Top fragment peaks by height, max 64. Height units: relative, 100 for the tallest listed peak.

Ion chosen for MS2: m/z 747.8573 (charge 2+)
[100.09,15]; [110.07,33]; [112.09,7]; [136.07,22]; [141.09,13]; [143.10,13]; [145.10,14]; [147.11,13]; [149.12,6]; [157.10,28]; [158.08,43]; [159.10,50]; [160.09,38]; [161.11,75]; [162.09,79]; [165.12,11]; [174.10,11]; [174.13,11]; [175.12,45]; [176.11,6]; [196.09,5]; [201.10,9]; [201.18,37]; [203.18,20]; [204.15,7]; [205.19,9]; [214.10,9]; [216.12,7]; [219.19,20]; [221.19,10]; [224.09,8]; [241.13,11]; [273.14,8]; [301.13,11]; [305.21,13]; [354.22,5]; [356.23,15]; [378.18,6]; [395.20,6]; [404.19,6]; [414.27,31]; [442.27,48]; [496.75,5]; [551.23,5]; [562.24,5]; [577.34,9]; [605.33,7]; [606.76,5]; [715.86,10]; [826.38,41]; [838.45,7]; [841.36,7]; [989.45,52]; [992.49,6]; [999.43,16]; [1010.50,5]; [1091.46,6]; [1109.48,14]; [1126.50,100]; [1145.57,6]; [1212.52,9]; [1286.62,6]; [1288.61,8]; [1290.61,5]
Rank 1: [+304.2054]-HYGGFGSYM[+15.9949]R
Match confidence: highly likely
Formula: C60[13C]7H95N18[15N]O18S
Precursor error: -1.9 ppm
Matched intensity: 29%
Bonds covered: 4 of 9
Protein match: Enoyl reductase (ER) domain-containing protein (PHATRDRAFT_30246, B7GA85)
Position in protein: 133-142
Species: Phaeodactylum tricornutum
Measured neutral mass: 1493.700 Da
Order not shown by the fragments: G3-S7, Y8-M9
Ion assignments: 110.07 imm H; 112.09 imm R-NH3; 136.07 imm Y; 175.12 y(1); 305.21 cleaved tag; 414.27 a(1); 442.27 b(1); 496.75 b(7)-H2O++; 577.34 a(2); 605.33 b(2); 715.86 precursor-CH4SO++; 826.38 y(8)-CH4SO; 989.45 y(9)-CH4SO; 992.49 b(7)-H2O; 1010.50 b(7)

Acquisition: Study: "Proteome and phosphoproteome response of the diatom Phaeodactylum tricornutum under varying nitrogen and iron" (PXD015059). Derived from Phaeodactylum tricornutum. The protein sample was treated with trypsin for digestion. Spectra were acquired on LTQ Orbitrap Velos.